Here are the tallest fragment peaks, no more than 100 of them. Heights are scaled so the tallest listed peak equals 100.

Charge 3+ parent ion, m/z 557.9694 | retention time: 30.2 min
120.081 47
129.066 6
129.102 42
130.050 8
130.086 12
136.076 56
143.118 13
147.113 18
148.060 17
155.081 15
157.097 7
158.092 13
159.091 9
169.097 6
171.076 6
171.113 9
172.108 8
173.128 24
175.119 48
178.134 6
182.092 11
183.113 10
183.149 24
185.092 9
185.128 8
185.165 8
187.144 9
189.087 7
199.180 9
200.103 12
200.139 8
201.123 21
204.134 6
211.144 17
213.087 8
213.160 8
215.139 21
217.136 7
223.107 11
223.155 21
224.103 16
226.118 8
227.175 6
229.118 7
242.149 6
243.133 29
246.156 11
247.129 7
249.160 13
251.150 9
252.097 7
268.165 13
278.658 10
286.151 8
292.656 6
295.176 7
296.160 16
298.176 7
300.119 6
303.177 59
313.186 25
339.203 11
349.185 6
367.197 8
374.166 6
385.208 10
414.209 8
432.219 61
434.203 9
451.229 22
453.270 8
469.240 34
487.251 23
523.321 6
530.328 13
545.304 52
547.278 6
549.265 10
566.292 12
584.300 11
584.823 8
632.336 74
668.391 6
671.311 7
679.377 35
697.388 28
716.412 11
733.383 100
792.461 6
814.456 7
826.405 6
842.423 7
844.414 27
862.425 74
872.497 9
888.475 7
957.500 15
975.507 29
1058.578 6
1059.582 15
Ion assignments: y1 +R at 175.119; y2 +A at 246.156; y3 +G at 303.177; y4 +E at 432.219; y5 +I at 545.304; y6 +S at 632.336; y7 +T at 733.383; y7^2 at 367.197; y8 +E at 862.425; y9 +L at 975.507; b2 +QA at 200.103; b3 +I at 313.186; b5 +SS at 487.251; b6 +P at 584.300; b7 +L at 697.388; y1-NH3 at 158.092; y3-NH3 at 286.151; y4-H2O at 414.209; y8-H2O at 844.414; y9-H2O at 957.500; b2-H2O at 182.092; b3-H2O at 295.176; b3-NH3 at 296.160; b5-H2O at 469.240; b6-H2O at 566.292; b7-H2O at 679.377; b8-H2O at 792.461; a2 at 172.108; int(GA) at 129.066; int(SP-CO) at 157.097; int(TS-H2O) at 171.076; int(IS-CO) at 173.128; int(IS-H2O) at 183.113; int(PL-CO) at 183.149; int(SP) at 185.092; int(AI) at 185.128; int(TS) at 189.087; int(LL-CO) at 199.180; int(IS) at 201.123; int(PL) at 211.144; int(LE-CO) at 215.139; int(LL) at 227.175; int(LE) at 243.133; int(SPL) at 298.176; int(ISSP) at 385.208; int(PLLE) at 453.270
Proposed sequence: QAISSPLLETSIEGAR
Confidence: almost certain, 99%
Chemical formula: C71H122N20O26 | Calculated monoisotopic mass: 1670.8839 Da | Precursor error: +1.5 ppm | Bond coverage: 13 of 15 | From protein: Cell division protein FtsZ (ftsZ, L7VUA2) | Position in protein: 243-258 | Measured neutral mass: 1670.886 Da

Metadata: The sample: organism: SEM1b microbial consortium (Ruminiclostridium thermocellum, Coprothermobacter proteolyticus, Methanothermobacter thermautotrophicus and others); material: cells from culture; medium: spruce cellulose medium; time: 13 h. Digest: trypsin. Fragmentation: HCD; instrument: Q Exactive.